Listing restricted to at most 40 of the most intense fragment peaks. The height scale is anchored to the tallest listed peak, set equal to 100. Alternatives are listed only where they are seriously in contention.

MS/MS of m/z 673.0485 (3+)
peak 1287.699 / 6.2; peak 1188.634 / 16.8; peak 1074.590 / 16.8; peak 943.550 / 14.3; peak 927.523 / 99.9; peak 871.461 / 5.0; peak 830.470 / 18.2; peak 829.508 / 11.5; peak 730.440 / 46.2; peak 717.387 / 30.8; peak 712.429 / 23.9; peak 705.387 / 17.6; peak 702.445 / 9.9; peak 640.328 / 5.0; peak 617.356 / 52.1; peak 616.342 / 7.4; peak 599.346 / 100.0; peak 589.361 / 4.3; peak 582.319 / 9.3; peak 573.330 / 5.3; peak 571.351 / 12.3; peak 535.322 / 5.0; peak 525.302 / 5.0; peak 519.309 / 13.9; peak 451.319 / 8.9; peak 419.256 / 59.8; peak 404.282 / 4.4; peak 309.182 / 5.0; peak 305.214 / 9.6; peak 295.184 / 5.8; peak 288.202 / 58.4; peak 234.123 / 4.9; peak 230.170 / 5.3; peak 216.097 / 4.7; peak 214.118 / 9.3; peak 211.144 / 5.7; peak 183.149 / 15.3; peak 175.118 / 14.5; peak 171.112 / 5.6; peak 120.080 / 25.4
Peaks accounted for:
imm(F)	120.080
y1	175.118
internal PI-CO	183.149
internal PI	211.144
internal VN	214.118
internal TN	216.097
y2	288.202
cleaved tag	305.214
b1	419.256
internal PTIVN	525.302
a3	589.361
b3-H2O	599.346
y5	616.342
b3	617.356
internal PITNVD	640.328
a4	702.445
b4-H2O	712.429
y6	717.387
b4	730.440
b5	829.508
y7	830.470
y8	927.523
b6	943.550
y9	1074.590
y10	1188.634
y11	1287.699
Proposed sequence: [TMTpro]-NPTIVNFPITNVDLR (confident, 99%)
Modified residues: a TMTpro tag on the N-terminus; Theoretical neutral mass: 2016.1329 Da; Precursor error: -4.6 ppm; Matched intensity: 86%; Backbone bonds with an ion: 11 of 14; Protein match: Ubiquitin carboxyl-terminal hydrolase 39 (Usp39, Q3TIX9); Protein positions: 466-480; Protein's organism: Mus musculus; Precursor neutral mass: 2016.124 Da; Order not shown by the fragments: P2-T3, N11-D13

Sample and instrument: The sample was obtained from Mus musculus. Sample conditions: material: chondrocytes; extract: total protein (unenriched); fraction: 11. Protease for the digest: trypsin. The mass spectrometer was Orbitrap Fusion Lumos.